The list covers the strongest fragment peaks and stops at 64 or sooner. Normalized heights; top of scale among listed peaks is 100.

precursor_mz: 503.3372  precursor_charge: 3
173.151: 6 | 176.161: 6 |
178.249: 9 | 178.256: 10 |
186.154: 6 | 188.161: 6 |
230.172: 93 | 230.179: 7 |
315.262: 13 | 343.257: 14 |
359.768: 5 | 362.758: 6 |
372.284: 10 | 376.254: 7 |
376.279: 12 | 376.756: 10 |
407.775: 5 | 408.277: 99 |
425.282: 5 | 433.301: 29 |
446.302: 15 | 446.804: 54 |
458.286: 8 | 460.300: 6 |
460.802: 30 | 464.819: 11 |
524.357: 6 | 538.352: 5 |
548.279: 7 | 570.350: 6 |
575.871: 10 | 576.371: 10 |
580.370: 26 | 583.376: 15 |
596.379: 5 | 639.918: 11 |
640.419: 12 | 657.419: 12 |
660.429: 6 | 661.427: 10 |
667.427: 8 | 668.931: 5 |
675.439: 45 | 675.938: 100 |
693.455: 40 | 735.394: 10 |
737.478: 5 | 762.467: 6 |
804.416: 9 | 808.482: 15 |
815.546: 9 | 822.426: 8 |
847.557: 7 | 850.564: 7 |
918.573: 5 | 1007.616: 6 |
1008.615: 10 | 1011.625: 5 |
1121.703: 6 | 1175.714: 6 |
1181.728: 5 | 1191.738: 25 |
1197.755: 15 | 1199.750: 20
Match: [+229.1629]-IK[+229.1629]DLFGK[+229.1629] [0.98]
PTMs: a TMT 6/10/11-plex tag on the N-terminus, a TMT 6/10/11-plex tag on K2 and a TMT 6/10/11-plex tag on K7 | Calculated mass: 1506.9742 Da | Error: +10.3 ppm | Bond coverage: 6 of 6 | Protein: TPR repeat-containing protein (Dhaf_4942, B8G0J9) | Protein positions: 124-130 | Precursor neutral mass: 1506.990 Da | Order not fixed by the main ion series: none
Assigned peaks:
- cleaved tag, 230.172
- a1, 315.262
- b1, 343.257
- y1, 376.279
- b3++, 408.277
- y2, 433.301
- b4++, 464.819
- b5++, 538.352
- y3, 580.370
- y6++, 583.376
- y4, 693.455
- y5, 808.482
- b3, 815.546

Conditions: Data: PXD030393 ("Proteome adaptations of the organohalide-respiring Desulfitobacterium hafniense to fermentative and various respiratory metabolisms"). The sample was taken from Desulfitobacterium hafniense DCB-2. Recorded for this sample: strain: DCB-2; material: cells; extract: OFF-Gel peptide fraction; fraction: 11. Digestion protease: trypsin. The instrument was Orbitrap Fusion Lumos, and the fragmentation method was HCD.